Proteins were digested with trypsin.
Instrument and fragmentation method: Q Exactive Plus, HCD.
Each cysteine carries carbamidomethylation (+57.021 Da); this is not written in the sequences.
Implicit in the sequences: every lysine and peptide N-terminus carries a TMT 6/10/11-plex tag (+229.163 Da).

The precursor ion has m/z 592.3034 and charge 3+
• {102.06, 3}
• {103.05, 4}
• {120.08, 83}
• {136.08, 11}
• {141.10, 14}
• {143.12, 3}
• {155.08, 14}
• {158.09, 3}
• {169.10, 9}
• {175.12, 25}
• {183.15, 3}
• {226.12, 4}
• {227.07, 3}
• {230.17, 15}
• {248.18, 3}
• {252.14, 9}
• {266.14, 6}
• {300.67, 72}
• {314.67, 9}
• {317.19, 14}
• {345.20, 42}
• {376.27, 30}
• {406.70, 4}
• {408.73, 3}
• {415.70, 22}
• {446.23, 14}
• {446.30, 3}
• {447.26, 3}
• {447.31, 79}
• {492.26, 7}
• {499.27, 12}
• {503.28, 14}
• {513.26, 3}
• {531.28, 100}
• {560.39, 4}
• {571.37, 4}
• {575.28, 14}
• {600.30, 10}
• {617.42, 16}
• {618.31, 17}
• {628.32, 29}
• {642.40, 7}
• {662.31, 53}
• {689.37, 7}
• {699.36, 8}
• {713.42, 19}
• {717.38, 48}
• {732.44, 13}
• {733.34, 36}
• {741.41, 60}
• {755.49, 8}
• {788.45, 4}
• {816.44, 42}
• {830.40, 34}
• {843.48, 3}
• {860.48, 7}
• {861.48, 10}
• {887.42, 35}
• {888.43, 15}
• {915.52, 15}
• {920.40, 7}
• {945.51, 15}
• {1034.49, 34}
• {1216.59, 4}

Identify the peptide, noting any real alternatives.
#1 DWPIFGPASEEAAR | 99%

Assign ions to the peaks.
b2: 531.28
imm F: 120.08
b4: 741.41
y6: 662.31
b1: 345.20
y7: 733.34
y9: 887.42
y8: 830.40
y10: 1034.49
b3: 628.32
y1: 175.12
y8(2+): 415.70
a4: 713.42
cleaved tag: 230.17
internal-GP: 155.08
a2: 503.28
y3: 317.19
y5: 575.28
internal-PA-CO: 141.10
y4: 446.23
internal-PA: 169.10
internal-GPA: 226.12
y8-H2O(2+): 406.70
b2-H2O: 513.26
imm E: 102.06
y1-NH3: 158.09
Probably co-isolated: DWSVVVEDGIAK/3 at m/z 592.67, with y1 376.27, y2 447.31, y3 560.39, y4 617.42, b3 618.31, b4 717.38, y5 732.44, b5 816.44, y6 861.48, b9 1216.59